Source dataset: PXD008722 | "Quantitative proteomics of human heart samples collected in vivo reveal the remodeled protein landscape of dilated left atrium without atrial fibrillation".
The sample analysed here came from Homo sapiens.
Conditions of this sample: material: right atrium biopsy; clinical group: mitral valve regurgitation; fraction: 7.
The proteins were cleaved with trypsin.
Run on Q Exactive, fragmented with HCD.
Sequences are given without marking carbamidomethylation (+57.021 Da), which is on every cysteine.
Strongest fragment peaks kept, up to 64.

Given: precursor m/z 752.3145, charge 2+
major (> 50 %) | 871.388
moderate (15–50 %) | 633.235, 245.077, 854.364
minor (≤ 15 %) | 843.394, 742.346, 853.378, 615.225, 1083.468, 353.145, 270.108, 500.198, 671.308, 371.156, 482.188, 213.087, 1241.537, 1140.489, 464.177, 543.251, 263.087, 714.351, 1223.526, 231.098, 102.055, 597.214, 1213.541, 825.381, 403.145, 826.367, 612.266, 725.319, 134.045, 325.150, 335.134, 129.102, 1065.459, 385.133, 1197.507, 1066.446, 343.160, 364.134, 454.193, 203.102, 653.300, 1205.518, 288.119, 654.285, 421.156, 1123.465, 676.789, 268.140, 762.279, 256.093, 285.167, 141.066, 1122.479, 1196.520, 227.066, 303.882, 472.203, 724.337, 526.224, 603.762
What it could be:
#1 QREEQAEPDGTED (confident)
Modifications: none | Elemental formula: C58H90N18O29 | Intensity explained: 85% | Backbone bonds with an ion: 9 of 12 | Protein match: Myosin-6 (MYH6, P13533) | Stretches of unproven order: Q1-R2, P8-D9
Labelled peaks: imm. E 102.055 | y1 134.045 | int TE-CO 203.102 | int PD 213.087 | int TE 231.098 | y2-H2O 245.077 | y2 263.087 | b2-NH3 268.140 | int PDG 270.108 | b2 285.167 | int GTE 288.119 | y3 364.134 | int PDGT 371.156 | y4-H2O 403.145 | y4 421.156 | int PDGTE 500.198 | b4-NH3 526.224 | b4 543.251 | b11-H2O++ 612.266 | y6-H2O 615.225 | y6 633.235 | b5-H2O 653.300 | b5-NH3 654.285 | b5 671.308 | b12-H2O++ 676.789 | a6 714.351 | b6-H2O 724.337 | b6-NH3 725.319 | b6 742.346 | y7 762.279 | a7 843.394 | b7-H2O 853.378 | b7-NH3 854.364 | b7 871.388 | b9-H2O 1065.459 | b9-NH3 1066.446 | b9 1083.468 | b10-H2O 1122.479 | b10-NH3 1123.465 | b10 1140.489 | a11 1213.541 | b11-H2O 1223.526 | b11 1241.537